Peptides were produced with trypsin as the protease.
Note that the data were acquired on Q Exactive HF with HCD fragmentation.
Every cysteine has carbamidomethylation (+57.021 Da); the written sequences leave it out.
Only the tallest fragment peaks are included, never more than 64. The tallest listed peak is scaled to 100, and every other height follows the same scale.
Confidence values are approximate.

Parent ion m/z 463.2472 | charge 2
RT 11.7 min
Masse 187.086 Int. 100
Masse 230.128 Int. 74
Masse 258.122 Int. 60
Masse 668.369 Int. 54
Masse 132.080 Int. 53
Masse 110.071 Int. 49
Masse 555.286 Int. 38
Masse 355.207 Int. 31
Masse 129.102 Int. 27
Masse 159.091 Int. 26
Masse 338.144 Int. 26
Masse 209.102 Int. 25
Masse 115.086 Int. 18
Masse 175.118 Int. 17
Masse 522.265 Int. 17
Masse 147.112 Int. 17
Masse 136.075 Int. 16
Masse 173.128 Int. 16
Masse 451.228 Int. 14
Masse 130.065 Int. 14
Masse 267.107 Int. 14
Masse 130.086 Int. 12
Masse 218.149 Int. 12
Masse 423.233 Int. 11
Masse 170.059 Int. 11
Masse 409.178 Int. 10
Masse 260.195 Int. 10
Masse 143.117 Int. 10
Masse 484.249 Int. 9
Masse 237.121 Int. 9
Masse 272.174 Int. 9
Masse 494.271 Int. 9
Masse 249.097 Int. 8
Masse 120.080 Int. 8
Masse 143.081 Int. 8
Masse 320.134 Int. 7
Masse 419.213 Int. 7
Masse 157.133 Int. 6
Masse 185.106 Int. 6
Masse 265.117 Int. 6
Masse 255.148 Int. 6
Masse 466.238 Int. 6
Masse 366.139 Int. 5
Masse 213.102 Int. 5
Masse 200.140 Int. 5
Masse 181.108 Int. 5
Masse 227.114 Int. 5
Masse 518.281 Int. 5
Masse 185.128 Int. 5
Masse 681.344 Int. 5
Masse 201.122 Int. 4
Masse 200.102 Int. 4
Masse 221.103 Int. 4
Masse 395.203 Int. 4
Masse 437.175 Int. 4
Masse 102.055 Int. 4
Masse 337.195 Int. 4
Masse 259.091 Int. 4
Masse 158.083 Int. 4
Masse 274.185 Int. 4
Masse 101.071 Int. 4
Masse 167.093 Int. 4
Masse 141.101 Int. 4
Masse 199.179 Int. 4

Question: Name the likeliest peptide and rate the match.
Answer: AWLAEHAK
ID confidence: 99%
Other contenders: -

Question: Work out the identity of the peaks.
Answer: y1+ (147.11) | y2+ (218.15) | y3+ (355.21) | y4+ (484.25) | y5+ (555.29) | y6+ (668.37) | b2+ (258.12) | y1-H2O+ (129.10) | y1-NH3+ (130.09) | y2-H2O+ (200.14) | y2-NH3+ (201.12) | y3-H2O+ (337.20) | y4-H2O+ (466.24) | y7-NH3++ (419.21) | a2+ (230.13) | internal LA-CO (157.13) | internal HA-CO (181.11) | internal LA (185.13) | internal HA (209.10) | internal EH-H2O (249.10) | internal EH (267.11) | internal AEH-H2O (320.13) | internal AEH (338.14) | internal AEHA (409.18) | internal LAEH (451.23) | Imm-E (102.06) | Imm-H (110.07) | Imm-W (159.09)

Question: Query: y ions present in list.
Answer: y1, y2, y3, y4, y5 and y6.

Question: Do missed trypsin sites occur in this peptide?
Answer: Count: 0.